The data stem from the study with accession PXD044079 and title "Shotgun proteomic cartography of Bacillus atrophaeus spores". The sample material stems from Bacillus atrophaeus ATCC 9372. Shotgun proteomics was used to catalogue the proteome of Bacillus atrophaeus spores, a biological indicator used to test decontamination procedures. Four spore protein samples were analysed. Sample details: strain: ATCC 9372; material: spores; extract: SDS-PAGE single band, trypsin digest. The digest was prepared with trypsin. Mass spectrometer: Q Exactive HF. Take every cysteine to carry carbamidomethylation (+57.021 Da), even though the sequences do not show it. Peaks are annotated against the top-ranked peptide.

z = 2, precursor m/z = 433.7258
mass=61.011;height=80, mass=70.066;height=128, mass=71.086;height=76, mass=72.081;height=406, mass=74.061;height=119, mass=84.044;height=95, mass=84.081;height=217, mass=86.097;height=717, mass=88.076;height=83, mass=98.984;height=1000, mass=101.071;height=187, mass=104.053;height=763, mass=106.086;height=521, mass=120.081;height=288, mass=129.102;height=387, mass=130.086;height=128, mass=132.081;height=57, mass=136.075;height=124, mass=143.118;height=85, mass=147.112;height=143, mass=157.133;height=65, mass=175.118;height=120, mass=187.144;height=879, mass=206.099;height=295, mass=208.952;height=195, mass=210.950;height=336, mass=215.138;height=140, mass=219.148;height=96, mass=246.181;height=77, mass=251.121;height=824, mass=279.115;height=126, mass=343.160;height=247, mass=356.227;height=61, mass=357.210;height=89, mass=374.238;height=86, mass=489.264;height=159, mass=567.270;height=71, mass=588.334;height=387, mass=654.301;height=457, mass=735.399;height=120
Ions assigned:
- 147.11: y(1)
- 246.18: y(2)
- 374.24: y(3)
- 489.26: y(4)
- 588.33: y(5)
- 735.40: y(6)
- 279.12: b(2)
- 129.10: y(1)-H2O
- 130.09: y(1)-NH3
- 356.23: y(3)-H2O
- 357.21: y(3)-NH3
- 251.12: a(2)
- 343.16: int(VDQ)
- 72.08: immonium V
- 84.04: immonium Q-NH3
- 84.08: immonium K-NH3
- 101.07: immonium Q
- 104.05: immonium M
- 120.08: immonium F
Best candidate: MFVDQVK (prob. 99%)
PTMs: none
Share of listed intensity explained: 46%
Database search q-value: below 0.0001
From protein: GTPase Obg (obgE, A0ABM5LZJ7)
Position in protein: 1-7
Taxon: Bacillus atrophaeus
Order taken from the database: none